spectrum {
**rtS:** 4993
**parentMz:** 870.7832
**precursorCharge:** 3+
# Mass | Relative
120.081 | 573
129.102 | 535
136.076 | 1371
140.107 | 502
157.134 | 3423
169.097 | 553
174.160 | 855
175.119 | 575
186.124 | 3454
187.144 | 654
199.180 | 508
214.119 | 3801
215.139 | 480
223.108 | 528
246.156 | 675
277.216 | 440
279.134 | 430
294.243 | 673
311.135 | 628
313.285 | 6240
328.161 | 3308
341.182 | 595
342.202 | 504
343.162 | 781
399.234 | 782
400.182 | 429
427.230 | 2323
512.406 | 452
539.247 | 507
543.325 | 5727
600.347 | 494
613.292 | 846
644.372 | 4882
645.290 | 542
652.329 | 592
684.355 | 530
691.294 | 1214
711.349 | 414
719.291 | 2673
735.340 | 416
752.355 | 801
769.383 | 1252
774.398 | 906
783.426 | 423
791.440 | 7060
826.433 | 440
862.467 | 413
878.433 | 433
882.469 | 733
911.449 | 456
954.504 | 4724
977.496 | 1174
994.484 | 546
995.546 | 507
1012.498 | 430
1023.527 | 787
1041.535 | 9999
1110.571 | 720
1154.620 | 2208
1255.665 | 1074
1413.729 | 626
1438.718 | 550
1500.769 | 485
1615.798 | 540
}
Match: NVNVN(+0.98)AGVLLDSGTTISYFTPSIAR (95%)
Modified residues: deamidation on N5; Elemental formula: C115H184N30O39; Precursor error: -2.3 ppm; Share of listed intensity explained: 69%; Bonds covered: 18 of 24; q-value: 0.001; Source protein: Secreted aspartic protease 6 (SAP6, Q5AC08); Taxon: Candida albicans; Observed mass: 2609.328 Da
Ions assigned: 1041.535 (y9) | 791.440 (y7) | 543.325 (y5) | 644.372 (y6) | 954.504 (y8) | 214.119 (b2) | 186.124 (a2) | 328.161 (b3) | 427.230 (b4) | 1154.620 (y10) | 136.076 (immonium Y) | 769.383 (b8) | 1255.665 (y11) | 613.292 (b6) | 752.355 (b8-NH3) | 1023.527 (y9-H2O) | 399.234 (a4) | 343.162 (internal VN(+0.98)AG) | 882.469 (b9) | 1110.571 (b11) | 246.156 (y2) | 187.144 (internal TI-CO) | 311.135 (b3-NH3) | 1413.729 (y13) | 175.119 (y1) | 120.081 (immonium F) | 1438.718 (b15-H2O) | 1615.798 (y15) | 995.546 (b10) | 342.202 (internal LLD) | 1500.769 (y14) | 215.139 (internal TI) | 400.182 (internal NVN(+0.98)A)

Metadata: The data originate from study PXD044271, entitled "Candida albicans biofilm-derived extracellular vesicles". organism=Candida albicans. Recorded for this sample: strain: SC5314; material: biofilm-derived extracellular vesicles; medium: RPMI 1640 with HEPES; time: 48 h biofilm growth. Protease for the digest: trypsin. Mass spectrometer: Q Exactive HF.